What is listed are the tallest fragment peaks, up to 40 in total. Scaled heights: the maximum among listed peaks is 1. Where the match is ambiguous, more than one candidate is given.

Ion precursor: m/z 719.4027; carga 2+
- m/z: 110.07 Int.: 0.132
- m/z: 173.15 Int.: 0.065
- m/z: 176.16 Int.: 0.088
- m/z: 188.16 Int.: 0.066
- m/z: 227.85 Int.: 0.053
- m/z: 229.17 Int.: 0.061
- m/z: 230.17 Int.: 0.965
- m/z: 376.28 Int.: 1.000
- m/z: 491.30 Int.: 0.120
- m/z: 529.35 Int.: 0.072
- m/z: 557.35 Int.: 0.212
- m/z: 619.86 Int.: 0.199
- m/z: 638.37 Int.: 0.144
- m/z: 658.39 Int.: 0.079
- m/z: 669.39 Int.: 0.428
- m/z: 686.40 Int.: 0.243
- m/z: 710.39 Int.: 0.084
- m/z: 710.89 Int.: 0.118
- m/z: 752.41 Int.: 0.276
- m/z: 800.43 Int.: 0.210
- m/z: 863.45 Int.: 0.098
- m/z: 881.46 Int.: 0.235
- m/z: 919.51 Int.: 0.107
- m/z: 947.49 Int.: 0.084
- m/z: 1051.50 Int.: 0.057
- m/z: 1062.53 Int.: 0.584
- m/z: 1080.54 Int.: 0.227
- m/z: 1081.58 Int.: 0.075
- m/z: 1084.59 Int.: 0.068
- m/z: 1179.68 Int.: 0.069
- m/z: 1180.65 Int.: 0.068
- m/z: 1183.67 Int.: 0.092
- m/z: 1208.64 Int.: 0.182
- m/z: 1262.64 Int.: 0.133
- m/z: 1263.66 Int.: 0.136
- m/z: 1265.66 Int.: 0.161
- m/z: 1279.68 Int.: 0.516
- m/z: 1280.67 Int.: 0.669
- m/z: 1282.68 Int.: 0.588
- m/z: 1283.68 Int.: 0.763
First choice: (+229.16)-VK(+100.02)ENFDK(+229.16) (probable)
Formula: C59[13C]8H106N12[15N]2O20
Intensity explained: 48%
Bond coverage: 5 of 6
Measured neutral mass: 1436.791 Da
Residues the ladder does not order: V1-K2
Identified fragments: 376.28: y1, 491.30: y2, 638.37: y3, 752.41: y4, 881.46: y5, 557.35: b2, 686.40: b3, 800.43: b4, 947.49: b5, 1062.53: b6, 863.45: y5-H2O, 529.35: a2, 658.39: a3, 919.51: a5, 710.89: prec-NH3²⁺, 230.17: tag ion

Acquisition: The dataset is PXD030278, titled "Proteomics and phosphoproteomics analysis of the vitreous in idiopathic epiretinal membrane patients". Species: Homo sapiens. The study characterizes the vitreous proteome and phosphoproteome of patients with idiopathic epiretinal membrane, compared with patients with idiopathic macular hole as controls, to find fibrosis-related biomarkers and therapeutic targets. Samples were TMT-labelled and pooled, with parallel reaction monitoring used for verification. The sample: material: vitreous humor. Enzyme used for proteolysis: trypsin. Fragmentation: HCD; instrument: Orbitrap Exploris 480.